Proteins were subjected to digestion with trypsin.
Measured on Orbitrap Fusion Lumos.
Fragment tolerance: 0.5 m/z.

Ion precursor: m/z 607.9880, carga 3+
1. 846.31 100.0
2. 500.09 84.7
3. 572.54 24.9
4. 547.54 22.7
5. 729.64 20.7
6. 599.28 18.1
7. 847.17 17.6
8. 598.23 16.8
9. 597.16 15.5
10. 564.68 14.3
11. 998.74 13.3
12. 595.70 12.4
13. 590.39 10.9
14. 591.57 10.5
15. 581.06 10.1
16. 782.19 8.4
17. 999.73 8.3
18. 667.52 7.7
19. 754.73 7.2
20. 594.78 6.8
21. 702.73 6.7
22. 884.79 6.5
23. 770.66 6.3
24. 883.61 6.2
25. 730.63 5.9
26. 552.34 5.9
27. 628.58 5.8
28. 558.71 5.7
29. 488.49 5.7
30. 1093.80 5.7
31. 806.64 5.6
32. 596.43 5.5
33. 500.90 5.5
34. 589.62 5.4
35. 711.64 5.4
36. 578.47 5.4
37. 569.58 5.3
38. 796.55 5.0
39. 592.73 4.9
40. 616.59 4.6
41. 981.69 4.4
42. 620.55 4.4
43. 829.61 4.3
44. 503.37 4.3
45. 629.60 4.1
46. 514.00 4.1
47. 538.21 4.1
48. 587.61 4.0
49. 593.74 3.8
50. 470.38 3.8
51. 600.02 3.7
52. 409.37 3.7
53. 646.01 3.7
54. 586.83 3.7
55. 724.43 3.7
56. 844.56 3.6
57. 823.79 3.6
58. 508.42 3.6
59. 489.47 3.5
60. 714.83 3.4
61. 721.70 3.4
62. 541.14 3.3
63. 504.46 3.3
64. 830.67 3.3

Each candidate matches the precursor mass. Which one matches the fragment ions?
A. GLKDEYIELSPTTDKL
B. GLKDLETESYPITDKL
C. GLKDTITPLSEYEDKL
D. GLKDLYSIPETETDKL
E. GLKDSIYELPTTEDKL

C, sequence GLKDTITPLSEYEDKL.

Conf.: confident, 99%
Fragment matches: 846.31 [b15(2+)] | 547.54 [y9(2+)] | 729.64 [b7] | 598.23 [y10(2+)] | 564.68 [b15(3+)] | 782.19 [b14(2+)] | 667.52 [y5] | 883.61 [y7] | 730.63 [b7 iso1] | 628.58 [b6] | 1093.80 [y9] | 796.55 [y6]